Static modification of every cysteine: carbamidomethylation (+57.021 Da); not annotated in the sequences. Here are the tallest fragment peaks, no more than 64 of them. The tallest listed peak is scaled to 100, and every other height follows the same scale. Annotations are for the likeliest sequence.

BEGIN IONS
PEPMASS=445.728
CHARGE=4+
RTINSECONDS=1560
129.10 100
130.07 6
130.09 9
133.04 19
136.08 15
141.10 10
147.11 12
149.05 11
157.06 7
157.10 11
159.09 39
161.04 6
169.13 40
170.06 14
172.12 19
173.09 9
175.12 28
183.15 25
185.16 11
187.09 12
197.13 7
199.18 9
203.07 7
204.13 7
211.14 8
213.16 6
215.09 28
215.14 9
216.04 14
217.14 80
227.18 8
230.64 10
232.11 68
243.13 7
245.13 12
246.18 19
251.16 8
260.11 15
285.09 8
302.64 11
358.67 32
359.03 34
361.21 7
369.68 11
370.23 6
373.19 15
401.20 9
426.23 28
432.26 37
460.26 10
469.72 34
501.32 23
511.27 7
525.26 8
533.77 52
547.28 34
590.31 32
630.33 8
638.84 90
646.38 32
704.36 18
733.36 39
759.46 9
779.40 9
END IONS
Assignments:
- 175.12: y1
- 460.26: y3
- 230.64: y3^2
- 369.68: y5^2
- 469.72: y7^2
- 533.77: y8^2
- 590.31: y9^2
- 638.84: y10^2
- 426.23: y10^3
- 704.36: y11^2
- 260.11: b2
- 373.19: b3
- 525.26: y8-17^2
- 630.33: y10-17^2
- 133.04: a1
- 232.11: a2
- 136.08: Imm-Y
Match: CVIMPLKAEYDRER (almost certain)
Molecular formula: C76H126N22O23S2
Theoretical neutral mass: 1778.8808 Da
Bonds covered: 9 of 13
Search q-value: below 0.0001
From protein: Thyroid hormone receptor interactor 10 (EmuJ_000125900, A0A087VYS2)
Organism: Echinococcus multilocularis

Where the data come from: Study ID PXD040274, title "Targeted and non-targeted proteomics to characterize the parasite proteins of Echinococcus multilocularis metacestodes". Organism(s): Echinococcus multilocularis. Experimental condition: material: metacestode vesicle tissue; method: nanoLC C18, Q Exactive, data-dependent label-free. Cleavage enzyme: trypsin. Ion dissociation was performed by HCD.